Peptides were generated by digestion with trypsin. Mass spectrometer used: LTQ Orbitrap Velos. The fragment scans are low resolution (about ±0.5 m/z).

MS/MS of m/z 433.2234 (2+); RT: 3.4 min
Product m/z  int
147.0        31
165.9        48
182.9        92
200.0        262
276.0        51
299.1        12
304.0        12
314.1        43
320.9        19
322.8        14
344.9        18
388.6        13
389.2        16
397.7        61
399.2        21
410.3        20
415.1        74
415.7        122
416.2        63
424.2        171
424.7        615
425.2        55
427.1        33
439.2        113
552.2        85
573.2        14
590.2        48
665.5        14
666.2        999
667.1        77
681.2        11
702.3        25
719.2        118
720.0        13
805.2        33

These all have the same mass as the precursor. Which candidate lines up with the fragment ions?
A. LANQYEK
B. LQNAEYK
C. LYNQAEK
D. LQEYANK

Option: A; peptide: LANQYEK.

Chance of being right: 0.98
Peak labels:
y(1): 147.0
y(2): 276.0
b(3): 299.1
precursor-H2O++: 424.2
b(4): 427.1
y(3): 439.2
b(5): 590.2
b(6)-NH3: 702.3
b(6): 719.2
b(6) M+1: 720.0